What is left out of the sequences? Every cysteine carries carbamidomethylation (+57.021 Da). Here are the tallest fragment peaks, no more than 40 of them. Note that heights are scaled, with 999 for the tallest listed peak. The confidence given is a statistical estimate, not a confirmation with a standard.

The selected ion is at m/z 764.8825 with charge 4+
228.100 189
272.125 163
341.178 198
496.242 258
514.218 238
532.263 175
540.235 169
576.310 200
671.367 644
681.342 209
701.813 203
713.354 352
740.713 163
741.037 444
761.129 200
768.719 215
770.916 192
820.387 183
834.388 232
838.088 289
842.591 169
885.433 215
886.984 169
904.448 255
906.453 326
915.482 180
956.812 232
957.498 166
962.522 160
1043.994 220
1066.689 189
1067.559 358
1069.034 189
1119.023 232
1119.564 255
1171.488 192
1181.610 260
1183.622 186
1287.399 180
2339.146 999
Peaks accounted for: 671.367 y5; 1067.559 y9; 906.453 y15^2; 1069.034 y18^2; 1119.564 y19^2; 2339.146 y20; 885.433 y22^3; 956.812 y24^3; 532.263 b5; 1043.994 b18^2; 272.125 b3-H2O; 576.310 int. PVEHI
Best hit: STTLEWTTPVEHIHGNWPGEIPHVYR, probability 90%
PTMs: none; Theoretical neutral mass: 3055.4941 Da; Bonds covered: 10 of 25; Observed mass: 3055.501 Da; Order taken from the database: S1-T2, T3-L4, P9-E11, H12-W17, G19-I21, P22-R26

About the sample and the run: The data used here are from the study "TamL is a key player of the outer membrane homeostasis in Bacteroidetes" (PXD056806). The sample was taken from Flavobacterium johnsoniae. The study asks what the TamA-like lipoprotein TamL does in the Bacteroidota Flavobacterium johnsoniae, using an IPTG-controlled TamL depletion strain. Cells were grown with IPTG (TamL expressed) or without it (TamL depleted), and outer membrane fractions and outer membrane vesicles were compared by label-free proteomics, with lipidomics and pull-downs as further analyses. Recorded for this sample: medium: CYE medium. Protease: trypsin. Acquisition instrument: timsTOF Pro.